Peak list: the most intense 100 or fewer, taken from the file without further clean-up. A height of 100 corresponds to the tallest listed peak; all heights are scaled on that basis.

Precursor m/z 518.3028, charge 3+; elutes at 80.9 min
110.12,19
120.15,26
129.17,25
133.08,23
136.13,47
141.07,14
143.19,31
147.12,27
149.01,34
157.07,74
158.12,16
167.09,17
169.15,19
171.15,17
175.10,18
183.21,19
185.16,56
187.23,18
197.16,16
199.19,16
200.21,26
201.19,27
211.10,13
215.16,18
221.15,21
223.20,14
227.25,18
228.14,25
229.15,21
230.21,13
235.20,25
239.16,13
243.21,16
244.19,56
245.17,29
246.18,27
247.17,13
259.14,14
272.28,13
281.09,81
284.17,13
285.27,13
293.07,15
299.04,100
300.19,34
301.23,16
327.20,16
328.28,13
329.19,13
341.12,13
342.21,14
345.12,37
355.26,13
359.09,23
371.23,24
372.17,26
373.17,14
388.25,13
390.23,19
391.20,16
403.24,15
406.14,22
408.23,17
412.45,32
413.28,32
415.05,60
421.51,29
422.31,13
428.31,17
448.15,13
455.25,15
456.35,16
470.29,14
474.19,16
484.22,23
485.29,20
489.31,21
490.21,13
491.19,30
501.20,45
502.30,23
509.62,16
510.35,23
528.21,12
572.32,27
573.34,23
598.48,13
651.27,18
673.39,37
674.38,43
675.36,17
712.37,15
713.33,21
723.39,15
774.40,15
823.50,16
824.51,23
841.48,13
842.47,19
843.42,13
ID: ALADLIDPATGAVVVK - almost certain
Calculated mass: 1551.8872 Da
Matched intensity: 21%
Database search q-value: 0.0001
Neutral mass: 1551.887 Da
Order not shown by the fragments: A1-L2, A3-D4, I6-D7, P8-A9, G11-V13
Interpreted peaks: y(1) = 147.12; a(2) = 157.07; b(2)-H2O = 167.09; b(2) = 185.16; a(3) or y(2)-H2O = 228.14; y(2) = 246.18; y(3)-H2O = 327.20; y(3) = 345.12; b(4) = 371.23; y(9)++ = 421.51; b(5) = 484.22; b(10)++ = 491.19; y(6) = 572.32; y(7) = 673.39; b(7) = 712.37; y(9) = 841.48

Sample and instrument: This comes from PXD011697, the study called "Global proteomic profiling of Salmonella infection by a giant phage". The sample is from Salmonella phage SPN3US. Conditions of this sample: material: cells; medium: M9CA medium with glucose. Proteolysis was carried out with trypsin. The measurements were made on Orbitrap Fusion Lumos. MS2 resolution: low (0.5 m/z tolerance).